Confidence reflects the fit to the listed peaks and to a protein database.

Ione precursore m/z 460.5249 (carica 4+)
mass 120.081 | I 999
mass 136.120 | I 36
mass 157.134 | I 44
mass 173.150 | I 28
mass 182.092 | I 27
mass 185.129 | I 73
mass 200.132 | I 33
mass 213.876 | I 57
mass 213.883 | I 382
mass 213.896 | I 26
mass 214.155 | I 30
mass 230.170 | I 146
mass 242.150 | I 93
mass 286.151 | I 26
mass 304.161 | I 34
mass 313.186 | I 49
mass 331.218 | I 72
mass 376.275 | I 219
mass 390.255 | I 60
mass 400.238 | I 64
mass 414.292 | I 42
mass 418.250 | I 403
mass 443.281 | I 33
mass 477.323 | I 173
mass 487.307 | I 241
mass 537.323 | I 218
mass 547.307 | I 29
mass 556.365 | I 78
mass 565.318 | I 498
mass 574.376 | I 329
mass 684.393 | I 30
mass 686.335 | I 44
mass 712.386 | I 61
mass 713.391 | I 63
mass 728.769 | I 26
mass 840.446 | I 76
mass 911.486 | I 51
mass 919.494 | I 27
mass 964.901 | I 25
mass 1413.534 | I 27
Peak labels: 376.275 = y1 +K(tmt) | 477.323 = y2 +T | 574.376 = y3 +P | 331.218 = b1 +(tmt)-T | 418.250 = b2 +S | 565.318 = b3 +F | 712.386 = b4 +F | 840.446 = b5 +Q | 911.486 = b6 +A | 556.365 = y3-H2O | 400.238 = b2-H2O | 547.307 = b3-H2O | 390.255 = a2 | 537.323 = a3 | 684.393 = a4 | 157.134 = int(AL-CO) | 185.129 = int(AL) | 214.155 = int(LQ-CO) | 242.150 = int(LQ) | 313.186 = int(QAL) | 120.081 = imm. F | 230.170 = tag ion
Match: (tmt)-TSFFQALQIPTK(tmt)
Reliability: 0.99
Explained intensity: 76% | Bond coverage: 9 of 11 | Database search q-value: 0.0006 | Measured neutral mass: 1838.070 Da | Order not shown by the fragments: L7-I9

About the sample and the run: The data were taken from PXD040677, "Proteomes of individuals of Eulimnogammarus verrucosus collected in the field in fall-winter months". Experimental condition: organism: Eulimnogammarus verrucosus; material: whole body; setting: lake littoral, field collected. The peptides come from proteins digested with trypsin. What were the spectra measured on? Q Exactive HF. Charge deconvolution was applied to those fragments whose charge was readable.